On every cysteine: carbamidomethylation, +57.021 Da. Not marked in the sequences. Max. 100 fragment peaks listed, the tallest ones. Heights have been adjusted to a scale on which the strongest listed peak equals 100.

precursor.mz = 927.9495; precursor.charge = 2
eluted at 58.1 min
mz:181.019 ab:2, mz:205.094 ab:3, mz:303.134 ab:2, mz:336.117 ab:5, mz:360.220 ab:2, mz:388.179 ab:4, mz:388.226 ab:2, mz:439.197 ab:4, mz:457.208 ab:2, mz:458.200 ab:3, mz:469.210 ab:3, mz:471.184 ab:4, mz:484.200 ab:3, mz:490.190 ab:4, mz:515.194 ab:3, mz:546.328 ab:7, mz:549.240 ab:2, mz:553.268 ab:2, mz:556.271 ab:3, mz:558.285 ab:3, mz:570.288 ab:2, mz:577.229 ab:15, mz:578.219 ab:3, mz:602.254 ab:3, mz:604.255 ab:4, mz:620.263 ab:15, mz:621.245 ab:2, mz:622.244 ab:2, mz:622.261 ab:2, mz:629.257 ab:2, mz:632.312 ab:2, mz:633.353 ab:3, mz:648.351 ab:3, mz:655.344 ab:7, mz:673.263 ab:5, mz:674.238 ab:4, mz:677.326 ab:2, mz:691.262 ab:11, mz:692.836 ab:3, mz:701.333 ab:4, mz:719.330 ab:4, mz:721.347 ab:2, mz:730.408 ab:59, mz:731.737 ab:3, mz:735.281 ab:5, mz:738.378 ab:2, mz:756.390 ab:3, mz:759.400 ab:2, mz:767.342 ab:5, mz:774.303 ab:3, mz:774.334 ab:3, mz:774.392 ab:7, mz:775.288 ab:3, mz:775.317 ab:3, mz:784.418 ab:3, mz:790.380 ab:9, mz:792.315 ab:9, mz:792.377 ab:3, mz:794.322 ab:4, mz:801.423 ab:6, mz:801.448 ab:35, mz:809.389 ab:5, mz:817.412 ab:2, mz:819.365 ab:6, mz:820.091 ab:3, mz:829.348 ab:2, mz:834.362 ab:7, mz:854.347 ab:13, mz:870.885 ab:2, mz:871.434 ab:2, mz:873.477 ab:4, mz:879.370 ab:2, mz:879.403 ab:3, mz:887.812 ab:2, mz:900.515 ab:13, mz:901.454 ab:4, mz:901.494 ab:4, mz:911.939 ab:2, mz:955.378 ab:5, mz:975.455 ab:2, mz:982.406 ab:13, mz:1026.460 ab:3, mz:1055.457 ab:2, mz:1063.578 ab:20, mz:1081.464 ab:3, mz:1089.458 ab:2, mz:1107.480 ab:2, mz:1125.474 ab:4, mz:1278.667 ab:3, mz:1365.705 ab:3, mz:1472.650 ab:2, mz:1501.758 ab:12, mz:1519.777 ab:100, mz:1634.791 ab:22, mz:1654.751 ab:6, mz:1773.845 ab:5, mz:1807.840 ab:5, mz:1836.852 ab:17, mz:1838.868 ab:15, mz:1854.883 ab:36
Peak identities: y3 = 360.220, y5 = 546.328, y6 = 633.353, y7 = 730.408, y8 = 801.448, y9 = 900.515, y10 = 1063.578, y12 = 1278.667, y13 = 1365.705, y15 = 1519.777, y16 = 1634.791, b3 = 336.117, b5 = 490.190, b6 = 577.229, b7 = 691.262, b8 = 792.315, b9 = 955.378, b11 = 1125.474, y8-NH3 = 784.418, y15-H2O = 1501.758, y16-NH3++ = 809.389, b7-H2O = 673.263, b7-NH3 = 674.238, b8-H2O = 774.303, b8-NH3 = 775.288, b11-H2O = 1107.480, parent = 1854.883, internal SSVN = 388.179, internal PGSNTY = 620.263
Call: GYDPGSNTYVAPSSVNVK
How sure: 0.99
Other possibilities: -
Modified residues: none; Molecular formula: C81H123N21O29; Explained intensity: 59%; Backbone bonds with an ion: 12 of 17; Source protein: Aconitate hydratase, mitochondrial (SPAC24C9.06c, O13966); Location: 543-560; Organism: Schizosaccharomyces pombe; Neutral mass: 1853.884 Da; Order not fixed by the main ion series: G1-Y2, P4-G5, S14-V15, N16-K18

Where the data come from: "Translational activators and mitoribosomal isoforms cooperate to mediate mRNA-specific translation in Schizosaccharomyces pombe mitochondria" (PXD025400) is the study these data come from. The specimen is from Schizosaccharomyces pombe 927. Conditions of this sample: material: mitochondria; extract: anti-cMyc immunoprecipitate. The protease here was trypsin. Mass spectrometer: timsTOF Pro.